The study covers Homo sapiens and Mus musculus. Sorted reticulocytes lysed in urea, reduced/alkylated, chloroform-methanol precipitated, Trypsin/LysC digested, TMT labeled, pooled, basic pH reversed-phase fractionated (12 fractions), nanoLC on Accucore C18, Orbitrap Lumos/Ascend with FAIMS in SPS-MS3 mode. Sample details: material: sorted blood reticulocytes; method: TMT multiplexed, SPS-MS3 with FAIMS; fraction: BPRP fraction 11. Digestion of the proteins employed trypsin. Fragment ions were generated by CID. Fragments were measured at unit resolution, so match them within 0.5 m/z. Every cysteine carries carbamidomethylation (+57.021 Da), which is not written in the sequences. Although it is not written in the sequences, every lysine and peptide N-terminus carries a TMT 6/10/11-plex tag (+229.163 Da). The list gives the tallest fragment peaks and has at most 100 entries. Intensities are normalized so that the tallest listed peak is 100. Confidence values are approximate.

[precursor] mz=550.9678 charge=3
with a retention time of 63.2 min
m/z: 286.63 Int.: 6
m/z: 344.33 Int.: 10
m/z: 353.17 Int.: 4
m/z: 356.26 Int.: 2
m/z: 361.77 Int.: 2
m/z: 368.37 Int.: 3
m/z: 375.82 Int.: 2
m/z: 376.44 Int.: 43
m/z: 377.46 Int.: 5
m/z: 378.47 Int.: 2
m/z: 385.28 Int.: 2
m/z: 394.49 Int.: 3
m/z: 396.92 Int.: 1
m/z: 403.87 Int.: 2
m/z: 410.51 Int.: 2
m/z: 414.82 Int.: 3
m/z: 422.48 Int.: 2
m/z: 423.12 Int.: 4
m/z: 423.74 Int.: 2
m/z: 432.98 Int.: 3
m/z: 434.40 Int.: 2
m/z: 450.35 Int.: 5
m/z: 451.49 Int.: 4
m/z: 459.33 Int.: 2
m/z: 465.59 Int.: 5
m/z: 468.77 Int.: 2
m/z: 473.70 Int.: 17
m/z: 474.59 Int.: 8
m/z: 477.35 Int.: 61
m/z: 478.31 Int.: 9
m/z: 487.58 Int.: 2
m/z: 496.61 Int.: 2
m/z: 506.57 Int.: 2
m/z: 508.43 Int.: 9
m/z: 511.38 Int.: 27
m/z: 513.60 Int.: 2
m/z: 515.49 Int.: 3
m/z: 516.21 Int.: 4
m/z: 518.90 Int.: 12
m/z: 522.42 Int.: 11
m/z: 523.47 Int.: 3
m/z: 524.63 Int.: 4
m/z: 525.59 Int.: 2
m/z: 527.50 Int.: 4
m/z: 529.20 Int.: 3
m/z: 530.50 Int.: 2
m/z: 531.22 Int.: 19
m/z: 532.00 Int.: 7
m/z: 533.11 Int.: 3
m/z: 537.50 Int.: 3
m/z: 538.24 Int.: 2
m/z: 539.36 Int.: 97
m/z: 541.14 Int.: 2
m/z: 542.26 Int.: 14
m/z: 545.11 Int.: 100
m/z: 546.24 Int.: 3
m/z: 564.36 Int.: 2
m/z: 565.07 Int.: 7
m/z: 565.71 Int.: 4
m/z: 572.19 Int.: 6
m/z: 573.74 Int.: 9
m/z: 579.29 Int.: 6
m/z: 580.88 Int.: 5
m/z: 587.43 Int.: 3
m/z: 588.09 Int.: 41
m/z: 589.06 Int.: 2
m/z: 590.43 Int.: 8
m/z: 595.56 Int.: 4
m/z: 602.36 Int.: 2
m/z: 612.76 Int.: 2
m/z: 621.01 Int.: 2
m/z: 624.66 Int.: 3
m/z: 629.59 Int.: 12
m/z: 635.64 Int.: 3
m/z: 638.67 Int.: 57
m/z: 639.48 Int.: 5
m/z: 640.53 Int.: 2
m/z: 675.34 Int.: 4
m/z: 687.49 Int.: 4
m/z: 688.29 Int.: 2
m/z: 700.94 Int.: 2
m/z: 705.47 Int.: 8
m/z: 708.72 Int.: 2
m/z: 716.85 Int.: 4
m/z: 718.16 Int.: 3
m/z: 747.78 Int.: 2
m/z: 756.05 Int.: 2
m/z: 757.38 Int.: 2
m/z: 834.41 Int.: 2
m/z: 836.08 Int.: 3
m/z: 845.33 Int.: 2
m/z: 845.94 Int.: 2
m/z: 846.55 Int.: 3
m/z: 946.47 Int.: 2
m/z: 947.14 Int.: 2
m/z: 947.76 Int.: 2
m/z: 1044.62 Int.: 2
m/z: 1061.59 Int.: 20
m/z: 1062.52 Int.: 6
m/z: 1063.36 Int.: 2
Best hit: WWDQTDLTK
Chance of being right: 99%
Close rivals: nothing close
Modifications: only the fixed ones | Elemental formula: C71[13C]8H117N15[15N]2O21 | Mass error: -0.2 ppm | Backbone bonds with an ion: 5 of 8 | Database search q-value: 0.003 | Protein match: Leucine-rich repeat-containing protein 40 (Lrrc40, Q9CRC8) | Residues: 78-86 | Protein's organism: Mus musculus | Residues the ladder does not order: W1-W2, D3-T5
Explained peaks: 376.44 [y1]; 477.35 [y2]; 590.43 [y3]; 705.47 [y4]; 602.36 [b2]; 946.47 [b5]; 473.70 [b5(2+)]; 1061.59 [b6]; 531.22 [b6(2+)]; 588.09 [b7(2+)]; 638.67 [b8(2+)]; 344.33 [y4-18(2+)]; 522.42 [b6-18(2+)]; 629.59 [b8-18(2+)]; 545.11 [precursor-18(3+)]; 377.46 [y1 iso1]; 478.31 [y2 iso1]; 1062.52 [b6 iso1]